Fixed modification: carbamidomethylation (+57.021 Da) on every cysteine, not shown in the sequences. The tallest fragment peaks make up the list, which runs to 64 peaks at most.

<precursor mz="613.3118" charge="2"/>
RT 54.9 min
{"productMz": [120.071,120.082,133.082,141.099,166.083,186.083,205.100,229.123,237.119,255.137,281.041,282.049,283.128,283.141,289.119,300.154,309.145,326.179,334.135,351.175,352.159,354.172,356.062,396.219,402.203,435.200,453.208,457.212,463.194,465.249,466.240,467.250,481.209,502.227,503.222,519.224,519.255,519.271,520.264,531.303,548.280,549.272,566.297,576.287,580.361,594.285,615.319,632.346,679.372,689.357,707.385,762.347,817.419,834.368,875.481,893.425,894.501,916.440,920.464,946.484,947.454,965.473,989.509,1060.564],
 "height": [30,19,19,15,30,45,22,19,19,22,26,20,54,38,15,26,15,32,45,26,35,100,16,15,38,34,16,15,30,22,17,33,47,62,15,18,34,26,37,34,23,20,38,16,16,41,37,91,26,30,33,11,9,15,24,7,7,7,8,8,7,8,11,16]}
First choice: EGFFILPANAF (0.99)
Modified residues: none | Mass error: -7.2 ppm | Share of listed intensity explained: 40% | Bond coverage: 7 of 10 | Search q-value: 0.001 | Organism: Helicobacter pylori | Residues the ladder does not order: E1-F3, P7-A8
Explained peaks: 632.35 -> y6+, 502.23 -> y5-NH3+, 481.21 -> b4+, 334.14 -> b3+, 594.29 -> b5+, 566.30 -> a5+, 283.14 -> internal PAN, 615.32 -> y6-NH3+, 519.26 -> y5+, 707.39 -> b6+, 166.08 -> y1+, 463.19 -> b4-H2O+, 689.36 -> b6-H2O+, 875.48 -> b8+, 465.25 -> internal GFFI, 237.12 -> y2+, 120.08 -> immonium F, 576.29 -> b5-H2O+, 1060.56 -> b10+, 989.51 -> b9+

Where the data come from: Experimental condition: organism: Helicobacter pylori. The digest was prepared with trypsin.